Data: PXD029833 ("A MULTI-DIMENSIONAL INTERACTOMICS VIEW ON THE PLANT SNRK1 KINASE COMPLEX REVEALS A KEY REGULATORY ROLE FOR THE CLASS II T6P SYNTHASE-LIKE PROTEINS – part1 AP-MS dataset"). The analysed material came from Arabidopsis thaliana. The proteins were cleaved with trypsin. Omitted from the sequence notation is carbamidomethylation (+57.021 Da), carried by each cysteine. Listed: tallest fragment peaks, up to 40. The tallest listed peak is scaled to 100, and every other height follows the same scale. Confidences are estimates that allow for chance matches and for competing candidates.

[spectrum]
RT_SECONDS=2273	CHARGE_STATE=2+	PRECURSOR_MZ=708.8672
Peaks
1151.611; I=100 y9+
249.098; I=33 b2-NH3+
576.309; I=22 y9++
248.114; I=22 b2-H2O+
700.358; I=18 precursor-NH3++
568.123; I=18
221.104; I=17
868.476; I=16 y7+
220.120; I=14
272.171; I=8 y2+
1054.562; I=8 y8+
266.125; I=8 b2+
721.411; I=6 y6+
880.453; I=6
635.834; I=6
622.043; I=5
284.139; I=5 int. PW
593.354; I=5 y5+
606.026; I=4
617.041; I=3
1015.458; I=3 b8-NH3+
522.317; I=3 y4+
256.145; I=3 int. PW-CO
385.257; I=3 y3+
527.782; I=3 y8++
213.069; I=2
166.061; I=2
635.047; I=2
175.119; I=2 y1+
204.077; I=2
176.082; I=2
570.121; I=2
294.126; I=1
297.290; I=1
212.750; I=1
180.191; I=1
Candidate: QHPWFQAHLPR - 0.99
PTMs: none | Error: -0.9 ppm | Share of listed intensity explained: 75% | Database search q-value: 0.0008